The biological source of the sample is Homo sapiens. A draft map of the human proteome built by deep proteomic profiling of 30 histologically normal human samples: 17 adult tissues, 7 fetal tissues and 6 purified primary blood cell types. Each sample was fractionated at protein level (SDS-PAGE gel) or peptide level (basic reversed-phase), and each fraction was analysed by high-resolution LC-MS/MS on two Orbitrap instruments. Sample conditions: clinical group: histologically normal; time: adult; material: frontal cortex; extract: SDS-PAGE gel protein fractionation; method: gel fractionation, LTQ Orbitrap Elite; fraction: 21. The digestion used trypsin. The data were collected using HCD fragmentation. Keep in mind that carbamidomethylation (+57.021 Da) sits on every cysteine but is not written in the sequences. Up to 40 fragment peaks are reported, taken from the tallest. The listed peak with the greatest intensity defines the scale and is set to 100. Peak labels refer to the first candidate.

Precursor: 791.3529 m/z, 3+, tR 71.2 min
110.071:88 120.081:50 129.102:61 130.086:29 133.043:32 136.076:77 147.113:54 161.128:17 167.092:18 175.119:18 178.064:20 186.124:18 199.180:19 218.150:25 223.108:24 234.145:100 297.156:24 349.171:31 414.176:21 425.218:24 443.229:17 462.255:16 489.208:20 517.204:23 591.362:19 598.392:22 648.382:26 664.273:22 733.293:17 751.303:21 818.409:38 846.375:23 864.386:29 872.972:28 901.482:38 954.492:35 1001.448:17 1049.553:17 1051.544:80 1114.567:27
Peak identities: 147.11: y1 +K; 234.15: y2 +S; 349.17: y3 +N[Deamidated]; 462.26: y4 +L; 954.49: y8; 1051.54: y9 +P; 517.20: b4; 664.27: b5 +F; 751.30: b6 +S; 864.39: b7 +I; 1001.45: b8 +H; 129.10: y1-H2O; 130.09: y1-NH3; 733.29: b6-H2O; 846.38: b7-H2O; 223.11: a2; 489.21: a4; 414.18: int(EHF); 443.23: int(PPFT); 110.07: H immonium; 120.08: F immonium; 133.04: C(cam) immonium; 136.08: Y immonium
Leading candidate: YSEHFSIHCCPPFTFLN[Deamidated]SK - high, 99%
Modifications: deamidation on N17 | Formula: C108H150N26O31S2 | Monoisotopic mass: 2371.0402 Da | Mass error: -1.4 ppm | Organism: Homo sapiens | Precursor neutral mass: 2371.037 Da